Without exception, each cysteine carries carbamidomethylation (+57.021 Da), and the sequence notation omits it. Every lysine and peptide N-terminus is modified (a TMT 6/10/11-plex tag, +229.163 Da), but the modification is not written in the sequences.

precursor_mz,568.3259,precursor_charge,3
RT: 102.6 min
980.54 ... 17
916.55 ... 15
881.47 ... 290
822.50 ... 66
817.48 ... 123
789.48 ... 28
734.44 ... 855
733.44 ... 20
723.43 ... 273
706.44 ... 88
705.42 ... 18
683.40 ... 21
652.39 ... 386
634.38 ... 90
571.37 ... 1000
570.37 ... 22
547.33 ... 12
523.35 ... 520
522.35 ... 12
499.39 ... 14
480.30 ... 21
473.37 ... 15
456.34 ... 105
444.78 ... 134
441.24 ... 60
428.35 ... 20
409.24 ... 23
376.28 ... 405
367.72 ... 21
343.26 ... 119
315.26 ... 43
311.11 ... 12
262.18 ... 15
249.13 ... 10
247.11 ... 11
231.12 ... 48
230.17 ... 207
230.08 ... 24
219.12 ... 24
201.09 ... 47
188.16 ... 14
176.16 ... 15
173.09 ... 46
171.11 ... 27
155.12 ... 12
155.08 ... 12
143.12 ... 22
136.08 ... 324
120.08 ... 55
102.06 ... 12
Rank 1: LIDYM(ox)VAEFK
Chance of being right: 0.99
Alternative assignments: -
Modified residues: oxidation on M5 | Monoisotopic mass: 1701.9417 Da | Precursor error: +8.3 ppm | Explained intensity: 91% | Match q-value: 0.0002 | Protein: Chaperone protein DnaK (dnaK, B8FUN4) | Protein positions: 207-216 | Species: Desulfitobacterium hafniense | Measured neutral mass: 1701.956 Da
Peaks accounted for: imm(E) (102.06); imm(F) (120.08); imm(Y) (136.08); VA-CO internal (143.12); VA internal (171.11); AE-CO internal (173.09); AE internal (201.09); M(ox)V-CO internal (219.12); whole tag (230.17); M(ox)V internal (247.11); y2 2+ (262.18); YM(ox) internal (311.11); a1 (315.26); b1 (343.26); y1 (376.28); a2 (428.35); b2 (456.34); y2 (523.35); b3 (571.37); y3-H2O (634.38); y3 (652.39); y4-H2O (705.42); a4 (706.44); y4 (723.43); b4 (734.44); b5-CH4SO (817.48); y5 (822.50); b5 (881.47); b6-CH4SO (916.55); b6 (980.54)

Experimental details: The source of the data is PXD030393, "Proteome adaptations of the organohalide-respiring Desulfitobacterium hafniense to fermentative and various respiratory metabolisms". Source organism: Desulfitobacterium hafniense DCB-2. Conditions of this sample: strain: DCB-2; material: cells; extract: OFF-Gel peptide fraction; fraction: 02. The enzyme used for digestion was trypsin. Acquisition: HCD on Orbitrap Fusion Lumos.